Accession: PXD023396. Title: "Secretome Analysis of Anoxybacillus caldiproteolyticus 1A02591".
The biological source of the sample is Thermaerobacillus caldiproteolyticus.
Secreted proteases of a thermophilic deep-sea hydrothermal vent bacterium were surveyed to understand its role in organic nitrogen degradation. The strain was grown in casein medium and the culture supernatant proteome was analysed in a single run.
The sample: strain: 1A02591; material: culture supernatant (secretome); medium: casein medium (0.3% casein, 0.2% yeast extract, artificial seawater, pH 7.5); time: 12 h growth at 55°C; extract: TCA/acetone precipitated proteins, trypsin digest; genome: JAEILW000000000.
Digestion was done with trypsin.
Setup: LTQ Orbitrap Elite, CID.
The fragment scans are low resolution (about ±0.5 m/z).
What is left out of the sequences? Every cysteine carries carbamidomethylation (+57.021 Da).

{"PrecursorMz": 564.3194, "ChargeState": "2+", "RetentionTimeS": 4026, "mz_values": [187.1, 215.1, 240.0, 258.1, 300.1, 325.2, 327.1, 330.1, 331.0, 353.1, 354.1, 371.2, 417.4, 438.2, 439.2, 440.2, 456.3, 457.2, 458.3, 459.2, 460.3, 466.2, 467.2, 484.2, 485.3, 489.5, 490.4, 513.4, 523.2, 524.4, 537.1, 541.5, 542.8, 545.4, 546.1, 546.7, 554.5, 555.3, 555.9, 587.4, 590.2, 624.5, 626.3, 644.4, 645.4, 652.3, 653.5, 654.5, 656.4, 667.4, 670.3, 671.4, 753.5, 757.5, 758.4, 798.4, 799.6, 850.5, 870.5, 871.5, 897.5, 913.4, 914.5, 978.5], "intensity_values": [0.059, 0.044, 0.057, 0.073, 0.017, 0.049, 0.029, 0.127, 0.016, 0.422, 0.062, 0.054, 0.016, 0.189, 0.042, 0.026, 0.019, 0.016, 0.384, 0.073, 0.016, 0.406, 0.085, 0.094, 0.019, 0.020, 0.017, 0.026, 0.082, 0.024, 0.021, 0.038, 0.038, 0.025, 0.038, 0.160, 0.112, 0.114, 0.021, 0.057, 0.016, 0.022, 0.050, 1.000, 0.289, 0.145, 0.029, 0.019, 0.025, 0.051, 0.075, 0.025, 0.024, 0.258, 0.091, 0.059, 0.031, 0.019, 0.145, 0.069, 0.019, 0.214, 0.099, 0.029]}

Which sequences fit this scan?
EQLIGEKPTL
Estimated probability: 99%
Runners-up: none

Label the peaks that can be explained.
215.1: y2-18; 240.0: b2-18; 258.1: b2; 330.1: y3; 353.1: b3-18; 371.2: b3; 458.3: y4; 459.2: y4 isotope; 466.2: b4-18; 484.2: b4; 485.3: b4 isotope; 523.2: b5-18; 555.3: precursor-18^2+; 587.4: y5; 626.3: y6-18; 644.4: y6; 645.4: y6 isotope; 652.3: b6-18; 653.5: b6-18 isotope; 670.3: b6; 671.4: b6 isotope; 757.5: y7; 758.4: y7 isotope; 798.4: b7; 799.6: b7 isotope; 870.5: y8; 871.5: y8 isotope; 978.5: b9-18

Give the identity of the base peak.
Identity of m/z 644.4: y6 - the last 6 residues (GEKPTL), charge 1+.

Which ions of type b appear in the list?
b2, b3, b4, b6 and b7.